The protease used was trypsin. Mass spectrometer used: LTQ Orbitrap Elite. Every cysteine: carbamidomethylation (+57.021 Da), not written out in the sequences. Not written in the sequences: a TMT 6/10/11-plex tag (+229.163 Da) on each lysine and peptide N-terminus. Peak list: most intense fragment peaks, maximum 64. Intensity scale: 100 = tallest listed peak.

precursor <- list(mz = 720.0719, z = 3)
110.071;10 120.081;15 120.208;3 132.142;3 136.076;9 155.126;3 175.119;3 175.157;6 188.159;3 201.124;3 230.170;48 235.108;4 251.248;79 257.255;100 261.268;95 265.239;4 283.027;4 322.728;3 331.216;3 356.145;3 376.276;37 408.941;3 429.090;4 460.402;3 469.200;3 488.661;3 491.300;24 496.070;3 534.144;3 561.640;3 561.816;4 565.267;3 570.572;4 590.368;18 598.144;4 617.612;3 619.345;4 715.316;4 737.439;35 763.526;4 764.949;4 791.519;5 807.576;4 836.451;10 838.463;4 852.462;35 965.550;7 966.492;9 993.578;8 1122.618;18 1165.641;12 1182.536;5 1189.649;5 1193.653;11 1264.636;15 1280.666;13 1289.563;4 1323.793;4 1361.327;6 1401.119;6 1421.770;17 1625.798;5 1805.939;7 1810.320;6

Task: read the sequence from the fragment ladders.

Neutral precursor mass: 2157.194 Da, from m/z 720.0719 at charge 3+.

The y ladder begins at 19.018 (water plus a proton) and is read from the C-terminus:
y1 376.276: +357.258 = K(+229.16)
y2 491.300: +115.024 = D
y3 590.368: +99.068 = V
y4 737.439: +147.071 = F
y5 852.462: +115.023 = D
y6 965.550: +113.088 = L/I
y8 1165.641: +200.091 = a gap (could be A + E, in either order)
y9 1280.666: +115.025 = D
From: last y ion; to: whole peptide (MH+); difference: 877.54 = unidentified residues

b series (read from the N-terminus; start 1.007, a proton):
b(n) 791.519: +790.512 = unidentified residues
b(n) 993.578: +202.059 = a gap (could be A + M, or D + S, in either order)
b(n) 1122.618: +129.040 = E
b(n) 1193.653: +71.035 = A
b(n) 1421.770: +228.117 = a gap (could be D + L/I, or E + V, in either order)

b 791.519 plus y 1280.666 differs from the neutral mass plus two protons by 87.02 = S

Together the steps give {790.512}SDEALDFVDK, with each open stretch written as its mass. L is written for L/I.

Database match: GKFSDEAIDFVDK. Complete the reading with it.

790.512 = (tmt)-GK(tmt)F (calculated 790.511)
Total: 2157.193 Da calculated, 2157.194 Da from the precursor.

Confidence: 0.99
Peak identities:
120.081,immonium F
230.170,cleaved tag
322.728,b2++
376.276,y1
491.300,y2
561.816,b6++
590.368,y3
737.439,y4
763.526,a3
791.519,b3
852.462,y5
965.550,y6
993.578,b5
1122.618,b6
1165.641,y8
1193.653,b7
1280.666,y9
1421.770,b9